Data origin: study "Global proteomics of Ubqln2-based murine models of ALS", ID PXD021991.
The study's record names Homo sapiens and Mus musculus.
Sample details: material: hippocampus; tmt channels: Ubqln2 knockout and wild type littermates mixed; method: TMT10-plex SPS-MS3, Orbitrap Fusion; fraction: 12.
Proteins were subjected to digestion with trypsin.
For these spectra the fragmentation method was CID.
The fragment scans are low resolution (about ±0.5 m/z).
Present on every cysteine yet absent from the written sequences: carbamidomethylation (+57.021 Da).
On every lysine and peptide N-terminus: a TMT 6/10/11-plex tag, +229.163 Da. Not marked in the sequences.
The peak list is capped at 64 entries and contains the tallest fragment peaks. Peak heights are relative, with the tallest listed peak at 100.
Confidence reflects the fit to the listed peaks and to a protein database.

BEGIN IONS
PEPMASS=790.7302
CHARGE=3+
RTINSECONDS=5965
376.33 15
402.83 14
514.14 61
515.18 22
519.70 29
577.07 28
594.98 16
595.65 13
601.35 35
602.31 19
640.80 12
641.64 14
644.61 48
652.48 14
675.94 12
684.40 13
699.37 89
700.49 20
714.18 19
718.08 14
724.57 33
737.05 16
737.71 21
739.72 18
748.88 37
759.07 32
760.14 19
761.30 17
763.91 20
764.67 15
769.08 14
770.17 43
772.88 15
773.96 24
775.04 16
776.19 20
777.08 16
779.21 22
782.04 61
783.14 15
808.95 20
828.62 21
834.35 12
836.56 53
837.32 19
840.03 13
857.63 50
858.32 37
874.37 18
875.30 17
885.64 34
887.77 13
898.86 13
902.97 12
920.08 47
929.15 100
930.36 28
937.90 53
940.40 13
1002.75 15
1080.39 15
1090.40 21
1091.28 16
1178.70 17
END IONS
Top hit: GHFQPLENQSECLSPELR (high)
Theoretical neutral mass: 2369.1637 Da | Matched intensity: 38% | Bonds covered: 8 of 17 | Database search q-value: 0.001
Fragment ions: 514.14 = y4, 601.35 = y5, 714.18 = y6, 874.37 = y7, 1090.40 = y9, 836.56 = y14^2, 699.37 = b4, 519.70 = b7^2, 640.80 = b9^2, 684.40 = b10^2, 748.88 = b11^2, 885.64 = b13^2, 929.15 = b14^2, 920.08 = b14-18^2, 515.18 = y4 M+1, 700.49 = b4 M+1, 1091.28 = y9 M+1